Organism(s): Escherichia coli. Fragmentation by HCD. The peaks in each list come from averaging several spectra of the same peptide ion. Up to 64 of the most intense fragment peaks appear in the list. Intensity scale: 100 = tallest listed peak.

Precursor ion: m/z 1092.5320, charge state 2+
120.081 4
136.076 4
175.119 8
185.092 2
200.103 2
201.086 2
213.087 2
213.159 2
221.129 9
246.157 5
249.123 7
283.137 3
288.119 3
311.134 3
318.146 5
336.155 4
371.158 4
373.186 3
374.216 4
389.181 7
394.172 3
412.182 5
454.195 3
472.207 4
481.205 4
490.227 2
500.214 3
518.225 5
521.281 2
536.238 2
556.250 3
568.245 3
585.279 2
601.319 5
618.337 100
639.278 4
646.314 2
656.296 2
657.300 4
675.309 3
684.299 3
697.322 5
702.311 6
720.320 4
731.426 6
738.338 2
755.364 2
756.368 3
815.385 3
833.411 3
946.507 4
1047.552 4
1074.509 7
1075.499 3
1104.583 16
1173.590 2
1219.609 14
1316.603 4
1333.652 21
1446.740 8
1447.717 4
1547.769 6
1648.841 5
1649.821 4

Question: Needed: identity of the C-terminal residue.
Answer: R (arginine).

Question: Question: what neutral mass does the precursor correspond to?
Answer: Result 2183.049 Da; calc: (m/z − 1.00728) × 2.

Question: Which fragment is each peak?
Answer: 175.119 y1, 246.157 y2, 374.216 y3, 521.281 y4, 618.337 y5, 731.426 y6, 946.507 y8, 1047.552 y9, 1104.583 y10, 1219.609 y11, 1333.652 y12, 1446.740 y13, 1547.769 y14, 1648.841 y15, 249.123 b2, 336.155 b3, 536.238 b5, 738.338 b7, 601.319 y5-NH3, 1316.603 y12-NH3, 318.146 b3-H2O, 389.181 b4-H2O, 518.225 b5-H2O, 720.320 b7-H2O, 833.411 b8-H2O, 221.129 a2, 200.103 QA internal, 201.086 AE internal, 288.119 SAE internal, 373.186 PFQ internal, 120.081 imm F, 1649.821 y15 iso1

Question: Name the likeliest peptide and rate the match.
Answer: TFSAETTLNN[+0.9840]GTNTIPFQAR
Assignment confidence: near certain

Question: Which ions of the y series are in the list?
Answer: y1, y2, y3, y4, y5, y6, y8, y9, y10, y11, y12, y13, y14 and y15.

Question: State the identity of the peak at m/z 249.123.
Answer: The annotation at m/z 249.123 is b2, which stands for the first 2 residues (TF), charge 1+.

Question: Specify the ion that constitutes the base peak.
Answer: Ion: y5. m/z: 618.337. Corresponds to the last 5 residues (PFQAR), charge 1+.

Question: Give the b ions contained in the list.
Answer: b2, b3, b5 and b7.